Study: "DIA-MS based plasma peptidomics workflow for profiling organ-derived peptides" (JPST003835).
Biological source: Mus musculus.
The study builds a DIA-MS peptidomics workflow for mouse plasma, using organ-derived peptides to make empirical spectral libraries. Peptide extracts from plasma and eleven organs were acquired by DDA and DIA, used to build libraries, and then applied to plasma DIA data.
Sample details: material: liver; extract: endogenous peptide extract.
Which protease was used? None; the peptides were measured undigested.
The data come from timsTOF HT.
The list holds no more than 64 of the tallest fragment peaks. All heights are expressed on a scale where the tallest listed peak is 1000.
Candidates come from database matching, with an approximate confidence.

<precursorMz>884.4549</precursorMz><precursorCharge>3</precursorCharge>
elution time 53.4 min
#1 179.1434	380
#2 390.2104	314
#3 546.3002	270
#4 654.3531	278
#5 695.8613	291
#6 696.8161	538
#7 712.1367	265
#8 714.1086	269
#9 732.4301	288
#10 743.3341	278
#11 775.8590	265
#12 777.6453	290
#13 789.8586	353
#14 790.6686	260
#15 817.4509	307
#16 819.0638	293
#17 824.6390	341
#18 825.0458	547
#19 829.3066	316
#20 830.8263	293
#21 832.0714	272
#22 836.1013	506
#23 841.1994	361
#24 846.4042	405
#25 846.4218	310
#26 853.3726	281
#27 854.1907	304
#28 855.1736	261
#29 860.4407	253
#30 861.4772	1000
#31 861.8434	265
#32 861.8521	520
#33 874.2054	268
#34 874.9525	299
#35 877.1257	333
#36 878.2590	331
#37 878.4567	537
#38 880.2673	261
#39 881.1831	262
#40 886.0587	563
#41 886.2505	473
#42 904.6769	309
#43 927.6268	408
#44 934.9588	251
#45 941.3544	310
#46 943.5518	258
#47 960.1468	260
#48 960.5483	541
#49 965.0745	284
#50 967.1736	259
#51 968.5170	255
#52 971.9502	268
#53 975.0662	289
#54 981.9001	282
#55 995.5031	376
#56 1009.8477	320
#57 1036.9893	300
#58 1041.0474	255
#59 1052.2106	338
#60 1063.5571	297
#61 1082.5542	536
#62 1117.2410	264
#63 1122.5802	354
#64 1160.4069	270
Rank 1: TSATKGTGLDEAMEWLVETLKSRQ
Certainty: 0.90
Formula: C113H187N31O40S
Calculated mass: 2650.3272 Da
Precursor error: +5.9 ppm
Bonds covered: 8 of 23
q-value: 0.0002
Source protein: ADP-ribosylation factor-like protein 1 (Arl1, P61211)
Location: 158-181
Organism: Mus musculus
Measured neutral mass: 2650.343 Da
Order not fixed by the main ion series: T1-L9, E11-E14, T19-K21, S22-Q24
Labelled peaks:
#1 179.1434	380 "?"
#2 390.2104	314 "y3"
#3 546.3002	270 "?"
#4 654.3531	278 "?"
#5 695.8613	291 "?"
#6 696.8161	538 "b14²⁺"
#7 712.1367	265 "?"
#8 714.1086	269 "?"
#9 732.4301	288 "y6"
#10 743.3341	278 "?"
#11 775.8590	265 "?"
#12 777.6453	290 "?"
#13 789.8586	353 "b15²⁺"
#14 790.6686	260 "?"
#15 817.4509	307 "b9"
#16 819.0638	293 "?"
#17 824.6390	341 "?"
#18 825.0458	547 "?"
#19 829.3066	316 "?"
#20 830.8263	293 "?"
#21 832.0714	272 "?"
#22 836.1013	506 "?"
#23 841.1994	361 "?"
#24 846.4042	405 "b16²⁺"
#25 846.4218	310 "?"
#26 853.3726	281 "?"
#27 854.1907	304 "?"
#28 855.1736	261 "?"
#29 860.4407	253 "y14²⁺"
#30 861.4772	1000 "y7"
#31 861.8434	265 "?"
#32 861.8521	520 "?"
#33 874.2054	268 "?"
#34 874.9525	299 "?"
#35 877.1257	333 "?"
#36 878.2590	331 "?"
#37 878.4567	537 "parent-H2O³⁺"
#38 880.2673	261 "?"
#39 881.1831	262 "?"
#40 886.0587	563 "?"
#41 886.2505	473 "?"
#42 904.6769	309 "?"
#43 927.6268	408 "?"
#44 934.9588	251 "?"
#45 941.3544	310 "?"
#46 943.5518	258 "?"
#47 960.1468	260 "?"
#48 960.5483	541 "y8"
#49 965.0745	284 "?"
#50 967.1736	259 "?"
#51 968.5170	255 "?"
#52 971.9502	268 "?"
#53 975.0662	289 "?"
#54 981.9001	282 "?"
#55 995.5031	376 "?"
#56 1009.8477	320 "?"
#57 1036.9893	300 "?"
#58 1041.0474	255 "?"
#59 1052.2106	338 "?"
#60 1063.5571	297 "?"
#61 1082.5542	536 "?"
#62 1117.2410	264 "?"
#63 1122.5802	354 "b21-H2O²⁺"
#64 1160.4069	270 "?"